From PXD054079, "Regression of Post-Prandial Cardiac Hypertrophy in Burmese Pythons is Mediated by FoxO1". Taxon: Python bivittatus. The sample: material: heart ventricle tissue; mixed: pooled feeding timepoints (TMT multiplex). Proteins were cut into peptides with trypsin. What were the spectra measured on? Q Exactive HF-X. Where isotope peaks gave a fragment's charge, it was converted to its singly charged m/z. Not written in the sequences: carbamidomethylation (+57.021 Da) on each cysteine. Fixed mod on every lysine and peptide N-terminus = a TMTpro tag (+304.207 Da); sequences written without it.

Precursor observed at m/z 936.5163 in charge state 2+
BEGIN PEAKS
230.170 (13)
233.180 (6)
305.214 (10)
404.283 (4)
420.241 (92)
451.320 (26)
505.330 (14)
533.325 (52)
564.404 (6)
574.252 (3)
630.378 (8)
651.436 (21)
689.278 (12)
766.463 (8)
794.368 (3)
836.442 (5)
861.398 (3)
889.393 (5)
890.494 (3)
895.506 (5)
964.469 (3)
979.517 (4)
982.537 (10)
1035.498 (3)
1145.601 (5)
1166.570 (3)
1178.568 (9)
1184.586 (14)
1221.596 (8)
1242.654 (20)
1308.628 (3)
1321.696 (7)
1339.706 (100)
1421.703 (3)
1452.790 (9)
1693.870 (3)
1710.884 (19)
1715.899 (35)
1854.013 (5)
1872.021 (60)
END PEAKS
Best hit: DIPPYSEDSLK (99%)
PTMs: only the fixed ones
Elemental formula: C72[13C]14H136N14[15N]4O27
Monoisotopic mass: 1871.0173 Da
Precursor error: +0.4 ppm
Matched intensity: 78%
Backbone bonds with an ion: 10 of 10
From protein: Dolichyl-diphosphooligosaccharide--protein glycosyltransferase subunit 1 (RPN1, A0A9F2Q318)
Protein positions: 196-206
Species: Python bivittatus
Stretches of unproven order: none
Peak annotations:
BEGIN PEAKS
230.170 (13) "unassigned"
233.180 (6) "unassigned"
305.214 (10) "whole tag"
404.283 (4) "unassigned"
420.241 (92) "b1"
451.320 (26) "y1"
505.330 (14) "a2"
533.325 (52) "b2"
564.404 (6) "y2"
574.252 (3) "internal PPYSE"
630.378 (8) "b3"
651.436 (21) "y3"
689.278 (12) "internal PPYSED"
766.463 (8) "y4"
794.368 (3) "unassigned"
836.442 (5) "unassigned"
861.398 (3) "unassigned"
889.393 (5) "unassigned"
890.494 (3) "b5"
895.506 (5) "y5"
964.469 (3) "unassigned"
979.517 (4) "unassigned"
982.537 (10) "y6"
1035.498 (3) "unassigned"
1145.601 (5) "y7"
1166.570 (3) "unassigned"
1178.568 (9) "unassigned"
1184.586 (14) "unassigned"
1221.596 (8) "b8"
1242.654 (20) "y8"
1308.628 (3) "b9"
1321.696 (7) "y9-H2O"
1339.706 (100) "y9"
1421.703 (3) "b10"
1452.790 (9) "y10"
1693.870 (3) "unassigned"
1710.884 (19) "unassigned"
1715.899 (35) "unassigned"
1854.013 (5) "unassigned"
1872.021 (60) "precursor"
END PEAKS